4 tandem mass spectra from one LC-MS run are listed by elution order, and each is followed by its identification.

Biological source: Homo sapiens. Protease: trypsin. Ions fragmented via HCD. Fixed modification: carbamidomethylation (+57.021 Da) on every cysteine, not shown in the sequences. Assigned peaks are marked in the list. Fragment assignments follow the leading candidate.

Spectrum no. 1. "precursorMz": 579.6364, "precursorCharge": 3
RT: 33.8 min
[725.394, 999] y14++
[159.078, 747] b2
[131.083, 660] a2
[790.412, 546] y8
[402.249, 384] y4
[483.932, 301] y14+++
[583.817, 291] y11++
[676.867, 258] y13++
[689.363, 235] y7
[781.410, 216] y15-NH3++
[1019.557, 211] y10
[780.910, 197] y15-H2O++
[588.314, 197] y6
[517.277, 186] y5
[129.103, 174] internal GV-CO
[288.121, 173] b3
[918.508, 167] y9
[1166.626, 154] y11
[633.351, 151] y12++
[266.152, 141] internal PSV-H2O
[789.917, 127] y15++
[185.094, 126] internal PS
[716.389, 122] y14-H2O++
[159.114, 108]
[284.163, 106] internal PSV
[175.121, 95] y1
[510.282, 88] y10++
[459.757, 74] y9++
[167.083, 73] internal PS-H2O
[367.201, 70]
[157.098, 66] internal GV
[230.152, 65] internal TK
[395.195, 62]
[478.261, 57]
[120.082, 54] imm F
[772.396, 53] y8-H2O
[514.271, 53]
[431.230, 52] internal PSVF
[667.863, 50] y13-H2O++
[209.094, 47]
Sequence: SAEPSVFTKTTADGVAR
Match probability: 0.99
Intensity explained: 95%
Bonds covered: 13 of 16
Measured neutral mass: 1735.887 Da

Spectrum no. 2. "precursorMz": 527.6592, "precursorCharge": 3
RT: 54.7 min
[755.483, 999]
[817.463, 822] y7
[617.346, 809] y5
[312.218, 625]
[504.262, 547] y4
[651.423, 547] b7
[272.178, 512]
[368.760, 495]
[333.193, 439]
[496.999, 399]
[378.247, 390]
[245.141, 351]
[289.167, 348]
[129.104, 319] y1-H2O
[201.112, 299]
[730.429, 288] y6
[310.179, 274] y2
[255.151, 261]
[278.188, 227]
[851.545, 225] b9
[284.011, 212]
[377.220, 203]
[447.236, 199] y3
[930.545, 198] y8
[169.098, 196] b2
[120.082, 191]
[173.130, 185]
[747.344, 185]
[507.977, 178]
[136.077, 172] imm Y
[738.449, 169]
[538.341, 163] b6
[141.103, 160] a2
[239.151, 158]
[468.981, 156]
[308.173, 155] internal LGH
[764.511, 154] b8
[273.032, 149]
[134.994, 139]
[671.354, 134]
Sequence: PALKGAILSLLGHYK
Match probability: 0.99
Intensity explained: 41%
Bonds covered: 9 of 14
Measured neutral mass: 1579.956 Da

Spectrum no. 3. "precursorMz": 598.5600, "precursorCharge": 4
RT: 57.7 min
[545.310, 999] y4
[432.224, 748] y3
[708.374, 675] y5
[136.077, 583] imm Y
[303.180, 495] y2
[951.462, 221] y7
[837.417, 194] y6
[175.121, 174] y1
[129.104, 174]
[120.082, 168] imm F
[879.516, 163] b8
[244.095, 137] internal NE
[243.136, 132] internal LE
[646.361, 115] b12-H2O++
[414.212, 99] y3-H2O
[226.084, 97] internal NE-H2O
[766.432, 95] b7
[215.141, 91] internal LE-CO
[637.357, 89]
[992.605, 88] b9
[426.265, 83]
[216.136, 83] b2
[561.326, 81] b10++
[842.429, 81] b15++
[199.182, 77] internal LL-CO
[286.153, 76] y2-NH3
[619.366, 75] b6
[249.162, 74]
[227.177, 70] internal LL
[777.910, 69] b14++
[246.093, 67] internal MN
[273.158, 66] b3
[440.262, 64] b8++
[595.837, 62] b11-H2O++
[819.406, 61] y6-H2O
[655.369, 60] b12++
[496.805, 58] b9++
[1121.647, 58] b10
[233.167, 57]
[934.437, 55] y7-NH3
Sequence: SKGKFAFLLESTMNEYIEQR
Match probability: 0.98
Intensity explained: 93%
Bonds covered: 15 of 19
Measured neutral mass: 2390.211 Da

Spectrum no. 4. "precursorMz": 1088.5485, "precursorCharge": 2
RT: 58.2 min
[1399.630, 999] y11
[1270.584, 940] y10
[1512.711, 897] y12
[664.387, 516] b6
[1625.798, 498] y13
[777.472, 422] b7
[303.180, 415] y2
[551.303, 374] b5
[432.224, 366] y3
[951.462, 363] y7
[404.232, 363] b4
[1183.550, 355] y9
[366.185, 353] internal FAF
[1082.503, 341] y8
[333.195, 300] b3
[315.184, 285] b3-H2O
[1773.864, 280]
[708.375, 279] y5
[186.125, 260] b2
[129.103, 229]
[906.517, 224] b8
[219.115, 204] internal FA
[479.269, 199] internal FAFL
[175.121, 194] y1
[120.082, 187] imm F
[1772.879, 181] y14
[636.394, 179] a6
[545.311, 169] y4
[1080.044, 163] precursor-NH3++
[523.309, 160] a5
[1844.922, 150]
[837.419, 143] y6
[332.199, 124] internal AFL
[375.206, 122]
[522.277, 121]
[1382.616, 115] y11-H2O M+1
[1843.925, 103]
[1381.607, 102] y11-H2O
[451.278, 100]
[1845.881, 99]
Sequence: GKFAFLLESTMNEYIEQR
Match probability: 0.99
Intensity explained: 90%
Bonds covered: 16 of 17
Measured neutral mass: 2175.082 Da